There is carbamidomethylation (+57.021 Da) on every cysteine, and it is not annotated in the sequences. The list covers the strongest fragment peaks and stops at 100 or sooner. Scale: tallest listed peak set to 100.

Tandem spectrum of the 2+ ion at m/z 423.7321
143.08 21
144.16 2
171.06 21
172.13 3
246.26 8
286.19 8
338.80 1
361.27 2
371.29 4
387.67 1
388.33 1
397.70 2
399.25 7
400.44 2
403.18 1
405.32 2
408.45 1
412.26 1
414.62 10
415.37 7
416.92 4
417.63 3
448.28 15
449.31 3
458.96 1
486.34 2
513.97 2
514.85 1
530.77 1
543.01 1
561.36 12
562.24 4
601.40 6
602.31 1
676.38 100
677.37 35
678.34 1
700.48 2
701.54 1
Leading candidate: GIDISDVK
P(correct): 99%
Chemical formula: C36H63N9O14; Monoisotopic mass: 845.4494 Da; Precursor error: +0.2 ppm; Explained intensity: 87%; Bond coverage: 6 of 7; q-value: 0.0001; Precursor neutral mass: 845.450 Da
Fragment annotation:
676.38 y6
677.37 y6 isotope
143.08 a2
171.06 b2
448.28 y4
561.36 y5
414.62 p-H2O++
246.26 y2
286.19 b3
399.25 b4
601.40 b6
562.24 y5 isotope
371.29 a4
449.31 y4 isotope
361.27 y3
400.44 b4 isotope
700.48 b7
486.34 b5
602.31 b6 isotope
701.54 b7 isotope

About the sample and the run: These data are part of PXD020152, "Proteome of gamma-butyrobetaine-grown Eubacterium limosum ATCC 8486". The sample was obtained from Eubacterium limosum. Proteome of Eubacterium limosum grown on gamma-butyrobetaine to identify enzymes for its demethylation. Four biological replicate cultures were analyzed; comparison to lactate-grown cells comes from earlier datasets. Experimental condition: strain: ATCC 8486; genome: CP019962.1; material: cells; treatment: gamma-butyrobetaine as growth substrate; dose: 50 mM; medium: defined anaerobic low salt medium. Enzyme: trypsin. Acquisition was done on Orbitrap Fusion. The fragment scans are low resolution (about ±0.5 m/z).